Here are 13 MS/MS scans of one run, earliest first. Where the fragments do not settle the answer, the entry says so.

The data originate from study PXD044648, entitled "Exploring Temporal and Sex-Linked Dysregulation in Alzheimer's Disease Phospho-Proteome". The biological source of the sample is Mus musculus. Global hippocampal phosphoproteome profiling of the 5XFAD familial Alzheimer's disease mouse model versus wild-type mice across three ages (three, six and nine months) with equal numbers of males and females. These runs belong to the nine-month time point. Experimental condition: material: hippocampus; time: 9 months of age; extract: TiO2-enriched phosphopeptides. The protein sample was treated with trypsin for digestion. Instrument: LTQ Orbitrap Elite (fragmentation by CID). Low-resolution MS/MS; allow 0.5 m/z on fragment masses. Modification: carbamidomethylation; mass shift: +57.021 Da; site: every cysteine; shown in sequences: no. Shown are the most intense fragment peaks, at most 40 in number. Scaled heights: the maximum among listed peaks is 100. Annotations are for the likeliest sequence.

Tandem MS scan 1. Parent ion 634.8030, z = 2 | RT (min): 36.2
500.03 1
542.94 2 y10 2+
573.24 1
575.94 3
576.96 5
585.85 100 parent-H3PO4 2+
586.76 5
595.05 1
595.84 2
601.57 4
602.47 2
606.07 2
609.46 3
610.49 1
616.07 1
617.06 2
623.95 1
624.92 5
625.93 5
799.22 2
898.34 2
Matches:
#1 LAADVGKGSS[+79.9663]QR: 0.45
#2 LAADVGKGS[+79.9663]SQR: 0.40
Observed mass: 1267.591 Da

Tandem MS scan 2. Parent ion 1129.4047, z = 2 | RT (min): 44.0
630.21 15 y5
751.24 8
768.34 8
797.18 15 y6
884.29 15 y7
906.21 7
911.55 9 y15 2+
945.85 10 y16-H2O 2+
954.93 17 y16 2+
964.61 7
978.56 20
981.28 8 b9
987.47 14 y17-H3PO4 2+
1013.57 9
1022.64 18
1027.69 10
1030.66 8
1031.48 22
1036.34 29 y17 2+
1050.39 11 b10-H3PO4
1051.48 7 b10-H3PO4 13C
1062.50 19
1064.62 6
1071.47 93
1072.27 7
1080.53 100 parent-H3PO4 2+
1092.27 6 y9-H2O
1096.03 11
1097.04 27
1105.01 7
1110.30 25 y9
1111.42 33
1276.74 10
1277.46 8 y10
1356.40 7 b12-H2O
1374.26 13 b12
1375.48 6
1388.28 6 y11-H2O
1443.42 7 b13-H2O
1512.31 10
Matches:
#1 SVYSGQDDES[+79.9663]PESS[+79.9663]PEEQK: 0.80
#2 SVYSGQDDES[+79.9663]PES[+79.9663]SPEEQK: 0.15
Observed mass: 2256.795 Da

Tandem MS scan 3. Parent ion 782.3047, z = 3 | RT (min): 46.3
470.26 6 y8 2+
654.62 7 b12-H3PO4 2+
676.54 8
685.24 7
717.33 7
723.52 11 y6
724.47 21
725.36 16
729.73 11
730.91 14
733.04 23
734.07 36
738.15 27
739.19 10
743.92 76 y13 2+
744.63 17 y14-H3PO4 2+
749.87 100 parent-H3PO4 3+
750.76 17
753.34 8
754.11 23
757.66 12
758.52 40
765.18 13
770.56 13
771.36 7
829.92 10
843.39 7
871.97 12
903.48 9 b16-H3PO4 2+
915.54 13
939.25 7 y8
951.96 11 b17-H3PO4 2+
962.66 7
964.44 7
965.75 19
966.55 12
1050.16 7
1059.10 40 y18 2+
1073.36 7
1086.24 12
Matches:
#1 RAS[+79.9663]YDSVEDSSESENS[+79.9663]PVAR: 0.30
#2 RASYDS[+79.9663]VEDSSESENS[+79.9663]PVAR: 0.30
#3 RASYDSVEDS[+79.9663]SESENS[+79.9663]PVAR: 0.10
#4 RASYDSVEDSS[+79.9663]ESENS[+79.9663]PVAR: 0.05
#5 another sequence or form: 0.25
Observed mass: 2343.892 Da

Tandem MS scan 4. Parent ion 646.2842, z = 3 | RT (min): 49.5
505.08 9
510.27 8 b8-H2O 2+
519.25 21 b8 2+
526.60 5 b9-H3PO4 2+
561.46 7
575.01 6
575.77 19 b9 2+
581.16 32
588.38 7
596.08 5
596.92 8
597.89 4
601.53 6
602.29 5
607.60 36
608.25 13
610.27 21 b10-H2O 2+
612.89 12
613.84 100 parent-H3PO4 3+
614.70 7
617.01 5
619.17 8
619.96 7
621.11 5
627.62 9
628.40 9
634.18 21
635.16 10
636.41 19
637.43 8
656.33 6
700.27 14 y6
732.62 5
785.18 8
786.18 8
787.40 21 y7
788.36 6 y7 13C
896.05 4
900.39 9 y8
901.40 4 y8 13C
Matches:
#1 S[+79.9663]S[+79.9663]RRSSSELSPEVVEK: 0.10
#2 S[+79.9663]SRRS[+79.9663]SSELSPEVVEK: 0.10
#3 S[+79.9663]SRRSSS[+79.9663]ELSPEVVEK: 0.10
#4 S[+79.9663]SRRSS[+79.9663]SELSPEVVEK: 0.10
#5 another sequence or form: 0.60
Observed mass: 1935.831 Da

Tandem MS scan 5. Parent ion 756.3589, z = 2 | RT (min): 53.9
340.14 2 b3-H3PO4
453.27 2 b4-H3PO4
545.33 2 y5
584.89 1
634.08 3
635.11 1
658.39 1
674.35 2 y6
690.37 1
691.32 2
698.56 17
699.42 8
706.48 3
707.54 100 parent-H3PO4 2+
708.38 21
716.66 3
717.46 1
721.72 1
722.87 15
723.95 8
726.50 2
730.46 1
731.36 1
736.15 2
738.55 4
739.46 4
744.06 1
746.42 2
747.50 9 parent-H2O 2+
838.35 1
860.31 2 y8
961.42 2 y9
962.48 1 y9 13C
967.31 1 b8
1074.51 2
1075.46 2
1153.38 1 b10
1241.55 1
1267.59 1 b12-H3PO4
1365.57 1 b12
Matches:
#1 RNS[+79.9663]LTGEEGELVK: 0.98
Modifications: phosphorylation on S3
Formula: C59H103N18O26P
Share of listed intensity explained: 54%
Bonds covered: 6 of 12
Observed mass: 1510.703 Da

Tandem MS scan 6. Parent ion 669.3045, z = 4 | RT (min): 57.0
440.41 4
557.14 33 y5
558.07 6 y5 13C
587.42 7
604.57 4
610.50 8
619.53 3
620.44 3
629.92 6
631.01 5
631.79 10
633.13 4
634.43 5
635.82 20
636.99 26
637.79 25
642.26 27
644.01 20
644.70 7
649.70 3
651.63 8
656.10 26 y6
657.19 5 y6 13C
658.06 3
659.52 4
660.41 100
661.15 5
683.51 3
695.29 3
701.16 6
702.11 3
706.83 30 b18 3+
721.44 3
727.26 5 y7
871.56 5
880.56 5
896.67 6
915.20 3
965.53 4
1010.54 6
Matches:
#1 HIKEEPLS[+79.9663]EEEPCTSTAVPSPEK: 0.60
#2 HIKEEPLSEEEPCT[+79.9663]STAVPSPEK: 0.10
#3 HIKEEPLSEEEPCTS[+79.9663]TAVPSPEK: 0.10
#4 another sequence or form: 0.20
Observed mass: 2673.189 Da

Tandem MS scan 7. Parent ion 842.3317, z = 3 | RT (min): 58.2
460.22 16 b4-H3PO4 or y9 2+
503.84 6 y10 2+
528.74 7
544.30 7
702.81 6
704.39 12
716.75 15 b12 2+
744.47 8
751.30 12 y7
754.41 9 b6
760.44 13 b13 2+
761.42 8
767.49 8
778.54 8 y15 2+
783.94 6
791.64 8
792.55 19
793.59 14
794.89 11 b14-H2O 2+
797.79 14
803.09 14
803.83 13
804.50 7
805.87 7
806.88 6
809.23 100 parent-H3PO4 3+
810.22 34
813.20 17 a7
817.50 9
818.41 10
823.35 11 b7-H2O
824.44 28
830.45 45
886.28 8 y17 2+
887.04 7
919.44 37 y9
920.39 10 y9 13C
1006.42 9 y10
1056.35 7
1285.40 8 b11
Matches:
#1 ETCS[+79.9663]PVSEGEEFSSPATNTCGAK: 0.80
#2 ET[+79.9663]CSPVSEGEEFSSPATNTCGAK: 0.10
Observed mass: 2523.973 Da

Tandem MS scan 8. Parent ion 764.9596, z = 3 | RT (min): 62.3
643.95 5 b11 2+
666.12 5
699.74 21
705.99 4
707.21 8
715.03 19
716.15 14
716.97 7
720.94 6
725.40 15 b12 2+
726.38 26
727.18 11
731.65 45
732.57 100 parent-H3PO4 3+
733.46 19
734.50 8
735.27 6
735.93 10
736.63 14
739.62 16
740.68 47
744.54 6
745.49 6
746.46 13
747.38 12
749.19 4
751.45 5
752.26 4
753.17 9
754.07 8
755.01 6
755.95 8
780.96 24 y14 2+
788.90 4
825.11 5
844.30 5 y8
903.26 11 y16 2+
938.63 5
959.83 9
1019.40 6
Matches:
#1 KNDMDEPPPFDYGS[+79.9663]GDEDGK: 0.90
Modifications: phosphorylation on S14
Formula: C93H134N23O41PS
Share of listed intensity explained: 29%
Bonds covered: 4 of 19
Observed mass: 2291.857 Da

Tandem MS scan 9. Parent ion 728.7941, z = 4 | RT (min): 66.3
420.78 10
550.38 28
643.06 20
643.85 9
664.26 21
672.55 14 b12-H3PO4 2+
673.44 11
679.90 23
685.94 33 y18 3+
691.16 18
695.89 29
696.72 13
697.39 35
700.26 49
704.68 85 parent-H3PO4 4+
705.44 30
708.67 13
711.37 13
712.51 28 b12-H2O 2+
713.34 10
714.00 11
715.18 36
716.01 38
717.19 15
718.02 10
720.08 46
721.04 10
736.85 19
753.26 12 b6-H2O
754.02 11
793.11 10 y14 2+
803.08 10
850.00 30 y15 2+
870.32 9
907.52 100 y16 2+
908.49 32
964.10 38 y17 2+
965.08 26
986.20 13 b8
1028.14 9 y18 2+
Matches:
#1 MNCS[+79.9663]PTSQIDNIGEEEMDASTTHHK: 0.70
#2 MNCSPTS[+79.9663]QIDNIGEEEMDASTTHHK: 0.10
#3 MNCSPT[+79.9663]SQIDNIGEEEMDASTTHHK: 0.05
Observed mass: 2911.147 Da

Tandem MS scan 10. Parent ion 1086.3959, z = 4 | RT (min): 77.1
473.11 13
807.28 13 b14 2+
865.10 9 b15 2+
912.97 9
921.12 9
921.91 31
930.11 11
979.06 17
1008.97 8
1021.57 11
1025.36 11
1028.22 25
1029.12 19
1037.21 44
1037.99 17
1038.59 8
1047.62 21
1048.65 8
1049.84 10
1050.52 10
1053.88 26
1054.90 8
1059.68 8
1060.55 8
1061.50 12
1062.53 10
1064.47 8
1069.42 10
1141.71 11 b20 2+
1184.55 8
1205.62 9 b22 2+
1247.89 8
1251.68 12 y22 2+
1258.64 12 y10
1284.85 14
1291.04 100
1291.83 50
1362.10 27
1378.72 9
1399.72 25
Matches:
#1 FSEMM[+15.9949]DHM[+15.9949]GGDEDVDLPEVDGADDDSQDS[+79.9663]DDEKMPDLE: 0.15
#2 FSEM[+15.9949]MDHM[+15.9949]GGDEDVDLPEVDGADDDSQDS[+79.9663]DDEKMPDLE: 0.15
#3 FSEM[+15.9949]M[+15.9949]DHMGGDEDVDLPEVDGADDDSQDS[+79.9663]DDEKMPDLE: 0.10
#4 FSEM[+15.9949]MDHM[+15.9949]GGDEDVDLPEVDGADDDS[+79.9663]QDSDDEKMPDLE: 0.10
#5 another sequence or form: 0.50
Observed mass: 4341.554 Da

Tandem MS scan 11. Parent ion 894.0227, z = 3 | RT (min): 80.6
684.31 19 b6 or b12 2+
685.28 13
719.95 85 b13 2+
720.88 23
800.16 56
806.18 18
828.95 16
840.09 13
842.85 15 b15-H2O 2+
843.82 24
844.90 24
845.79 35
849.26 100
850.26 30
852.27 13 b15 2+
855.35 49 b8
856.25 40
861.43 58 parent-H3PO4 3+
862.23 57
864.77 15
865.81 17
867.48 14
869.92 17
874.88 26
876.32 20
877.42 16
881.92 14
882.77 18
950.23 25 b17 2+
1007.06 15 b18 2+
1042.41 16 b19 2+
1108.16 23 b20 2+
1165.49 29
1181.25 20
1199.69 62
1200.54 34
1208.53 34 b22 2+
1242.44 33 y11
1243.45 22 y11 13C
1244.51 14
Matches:
#1 EKEPAEGNES[+79.9663]SEAPS[+79.9663]PVNAMNSFV: 0.50
#2 EKEPAEGNESS[+79.9663]EAPS[+79.9663]PVNAMNSFV: 0.35
#3 another sequence or form: 0.15
Observed mass: 2679.046 Da

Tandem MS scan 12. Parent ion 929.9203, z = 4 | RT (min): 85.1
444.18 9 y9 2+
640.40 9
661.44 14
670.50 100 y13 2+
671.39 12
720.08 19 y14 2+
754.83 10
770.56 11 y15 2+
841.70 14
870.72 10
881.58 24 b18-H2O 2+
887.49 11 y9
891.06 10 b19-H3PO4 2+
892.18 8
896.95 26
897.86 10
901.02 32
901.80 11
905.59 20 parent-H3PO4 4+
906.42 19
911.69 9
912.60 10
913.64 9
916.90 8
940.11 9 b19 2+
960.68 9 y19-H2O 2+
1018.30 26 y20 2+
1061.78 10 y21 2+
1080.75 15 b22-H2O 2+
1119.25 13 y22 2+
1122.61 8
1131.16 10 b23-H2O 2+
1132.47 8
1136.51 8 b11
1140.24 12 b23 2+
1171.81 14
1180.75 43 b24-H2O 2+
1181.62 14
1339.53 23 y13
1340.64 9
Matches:
#1 VGLVEDS[+79.9663]PSTAGDGDDSPVVSLTVPSTS[+79.9663]PPSSSGLSR: 0.45
#2 VGLVEDSPS[+79.9663]TAGDGDDSPVVSLTVPSTS[+79.9663]PPSSSGLSR: 0.10
#3 VGLVEDSPSTAGDGDDS[+79.9663]PVVSLTVPSTS[+79.9663]PPSSSGLSR: 0.10
#4 VGLVEDS[+79.9663]PSTAGDGDDSPVVSLTVPS[+79.9663]TSPPSSSGLSR: 0.05
#5 another sequence or form: 0.30
Observed mass: 3715.652 Da

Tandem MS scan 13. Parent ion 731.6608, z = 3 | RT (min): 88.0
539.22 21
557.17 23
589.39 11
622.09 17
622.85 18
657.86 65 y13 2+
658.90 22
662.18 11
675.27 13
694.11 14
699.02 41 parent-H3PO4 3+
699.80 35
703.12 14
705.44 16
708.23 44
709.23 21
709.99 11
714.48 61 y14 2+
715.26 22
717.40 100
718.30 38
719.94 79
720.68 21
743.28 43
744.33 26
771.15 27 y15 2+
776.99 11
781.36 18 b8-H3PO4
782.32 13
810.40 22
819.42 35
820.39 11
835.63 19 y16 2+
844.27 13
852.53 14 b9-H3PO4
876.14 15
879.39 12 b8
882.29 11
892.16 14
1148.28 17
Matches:
#1 SGS[+79.9663]IVELLAGGGSSCS[+79.9663]PVLSR: 0.30
#2 S[+79.9663]GSIVELLAGGGSSCS[+79.9663]PVLSR: 0.20
#3 SGS[+79.9663]IVELLAGGGSSCSPVLS[+79.9663]R: 0.15
#4 S[+79.9663]GSIVELLAGGGSSCSPVLS[+79.9663]R: 0.15
#5 another sequence or form: 0.20
Observed mass: 2191.961 Da